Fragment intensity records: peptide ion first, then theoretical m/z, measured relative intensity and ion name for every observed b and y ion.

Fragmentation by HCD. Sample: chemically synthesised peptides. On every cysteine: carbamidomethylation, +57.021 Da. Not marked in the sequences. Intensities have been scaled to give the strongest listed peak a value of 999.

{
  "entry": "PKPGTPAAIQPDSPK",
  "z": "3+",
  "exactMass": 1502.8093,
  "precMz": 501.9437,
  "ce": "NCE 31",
  "peakList": [[147.1128, 75, "y1"], [226.1550, 248, "b2"], [244.1656, 170, "y2"], [272.1423, 106, "y5^2"], [289.6685, 33, "b6^2"], [325.1870, 157, "b7^2"], [331.1976, 141, "y3"], [360.7056, 180, "b8^2"], [392.7136, 17, "y7^2"], [417.2476, 70, "b9^2"], [446.2245, 49, "y4"], [481.2769, 165, "b5"], [512.2771, 98, "y10^2"], [543.2773, 999, "y5"], [639.8381, 41, "y13^2"], [649.3668, 76, "b7"], [671.3359, 369, "y6"], [703.8856, 31, "y14^2"], [720.4039, 389, "b8"], [784.4199, 150, "y7"], [833.4880, 123, "b9"], [855.4570, 99, "y8"], [926.4942, 35, "y9"], [1023.5469, 36, "y10"]]
}

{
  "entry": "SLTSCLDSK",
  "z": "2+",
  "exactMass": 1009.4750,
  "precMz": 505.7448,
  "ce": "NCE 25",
  "peakList": [[147.1128, 17, "y1"], [201.1234, 341, "b2"], [234.1448, 112, "y2"], [302.1711, 61, "b3"], [349.1718, 34, "y3"], [355.1629, 4, "y6^2"], [405.6867, 120, "y7^2"], [462.2558, 29, "y4"], [622.2865, 82, "y5"], [709.3185, 248, "y6"], [777.3447, 10, "b7"], [810.3662, 999, "y7"], [923.4503, 10, "y8"]]
}

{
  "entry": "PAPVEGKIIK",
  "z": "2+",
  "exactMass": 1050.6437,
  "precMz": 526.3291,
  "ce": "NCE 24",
  "peakList": [[147.1128, 24, "y1"], [169.0972, 175, "b2"], [260.1969, 11, "y2"], [266.1499, 7, "b3"], [365.2183, 10, "b4"], [373.2809, 2, "y3"], [396.7343, 2, "b8^2"], [442.2842, 999, "y8^2"], [453.2764, 2, "b9^2"], [477.8028, 94, "y9^2"], [494.2609, 13, "b5"], [558.3973, 25, "y5"], [679.3774, 7, "b7"], [687.4399, 42, "y6"], [786.5084, 21, "y7"], [792.4614, 10, "b8"], [883.5612, 368, "y8"], [905.5455, 24, "b9"], [954.5983, 21, "y9"]]
}

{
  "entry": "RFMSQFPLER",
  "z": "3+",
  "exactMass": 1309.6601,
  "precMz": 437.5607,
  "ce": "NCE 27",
  "peakList": [[175.1190, 136, "y1"], [257.6528, 363, "y4^2"], [304.1616, 27, "y2"], [417.2456, 129, "y3"], [435.2173, 124, "b3"], [514.2984, 999, "y4"], [522.2493, 104, "b4"], [650.3079, 636, "b5"], [661.3668, 148, "y5"], [797.3763, 111, "b6"]]
}

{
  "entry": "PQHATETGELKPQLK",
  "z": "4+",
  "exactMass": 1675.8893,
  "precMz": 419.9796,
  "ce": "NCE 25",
  "peakList": [[147.1128, 258, "y1"], [182.0924, 69, "b3^2"], [217.6110, 99, "b4^2"], [226.1186, 168, "b2"], [243.1577, 193, "y4^2"], [260.1969, 81, "y2"], [268.1348, 243, "b5^2"], [332.6561, 156, "b6^2"], [338.5378, 49, "y9^3"], [363.1775, 300, "b3"], [363.7473, 371, "y6^2"], [383.1799, 116, "b7^2"], [411.6907, 343, "b8^2"], [415.2346, 137, "y11^3"], [456.7793, 222, "y8^2"], [476.2120, 521, "b9^2"], [485.3082, 999, "y4"], [507.3031, 374, "y9^2"], [510.9352, 76, "b14^3"], [527.2861, 95, "y14^3"], [532.7540, 83, "b10^2"], [535.2623, 93, "b5"], [571.8244, 360, "y10^2"], [622.3483, 231, "y11^2"], [726.4872, 86, "y6"], [822.3741, 68, "b8"], [951.4166, 213, "b9"]]
}

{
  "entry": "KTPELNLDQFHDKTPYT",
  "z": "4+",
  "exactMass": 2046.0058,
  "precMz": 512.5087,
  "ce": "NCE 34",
  "peakList": [[120.0655, 651, "y1"], [228.6263, 26, "b4^2"], [230.1499, 242, "b2"], [283.1288, 212, "y2"], [327.2027, 215, "b3"], [380.1816, 790, "y3"], [431.2087, 101, "y7^2"], [456.2453, 999, "b4"], [481.2293, 112, "y4"], [504.7429, 80, "y8^2"], [520.2745, 65, "b9^2"], [568.7722, 78, "y9^2"], [626.2856, 311, "y10^2"], [682.8277, 147, "y11^2"], [724.3512, 113, "y6"], [739.8492, 113, "y12^2"], [861.4101, 190, "y7"], [1008.4785, 52, "y8"]]
}

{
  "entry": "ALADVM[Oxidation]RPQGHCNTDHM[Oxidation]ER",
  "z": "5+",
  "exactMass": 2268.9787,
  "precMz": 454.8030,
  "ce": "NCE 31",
  "peakList": [[175.1190, 976, "y1"], [185.1284, 999, "b2"], [294.6316, 211, "y4^2"], [304.1616, 265, "y2"], [387.2024, 451, "b7^2"], [398.2012, 197, "b11^3"], [405.8258, 137, "y9^3"], [435.7287, 171, "b8^2"], [451.1969, 325, "y3"], [539.7057, 395, "y8^2"], [551.9038, 288, "y13^3"], [588.2559, 636, "y4"], [600.9156, 654, "y14^3"], [607.2703, 372, "b16^3"], [633.9384, 705, "y15^3"], [672.2807, 708, "y16^3"], [695.9598, 142, "y17^3"], [703.2828, 221, "y5"], [749.3015, 244, "y12^2"], [804.3305, 162, "y6"], [827.3521, 175, "y13^2"], [910.4018, 164, "b16^2"], [918.3734, 220, "y7"], [1078.4041, 176, "y8"]]
}

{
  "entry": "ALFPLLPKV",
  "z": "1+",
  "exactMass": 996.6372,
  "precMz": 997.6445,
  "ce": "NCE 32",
  "peakList": [[185.1284, 80, "b2"], [246.1812, 148, "y2"], [332.1969, 266, "b3"], [343.2340, 999, "y3"], [429.2496, 431, "b4"], [456.3181, 216, "y4"], [542.3337, 542, "b5"], [655.4178, 427, "b6"], [666.4549, 487, "y6"], [813.5233, 128, "y7"]]
}

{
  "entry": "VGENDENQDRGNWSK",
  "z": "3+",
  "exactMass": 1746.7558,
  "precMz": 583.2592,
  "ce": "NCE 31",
  "peakList": [[147.1128, 84, "y1"], [157.0972, 108, "b2"], [234.1448, 92, "y2"], [286.1397, 40, "b3"], [420.2242, 27, "y3"], [431.7119, 12, "y7^2"], [495.7412, 30, "y8^2"], [552.7627, 100, "y9^2"], [607.7552, 55, "b11^2"], [617.2840, 130, "y10^2"], [674.7974, 136, "y11^2"], [731.8189, 379, "y12^2"], [747.3896, 34, "y6"], [796.3402, 231, "y13^2"], [824.8510, 999, "y14^2"], [862.4166, 19, "y7"], [1214.5032, 16, "b11"]]
}

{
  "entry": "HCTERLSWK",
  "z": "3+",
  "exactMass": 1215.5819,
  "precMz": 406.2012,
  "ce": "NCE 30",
  "peakList": [[147.1128, 981, "y1"], [298.0968, 395, "b2"], [333.1921, 153, "y2"], [342.6477, 274, "b5^2"], [345.2083, 98, "y5^2"], [399.1445, 36, "b3"], [399.1898, 187, "b6^2"], [420.2242, 170, "y3"], [442.7058, 999, "b7^2"], [460.2534, 264, "y7^2"], [528.1871, 39, "b4"], [533.3082, 78, "y4"], [535.7454, 344, "b8^2"], [540.2687, 878, "y8^2"], [818.4519, 93, "y6"], [884.4043, 268, "b7"]]
}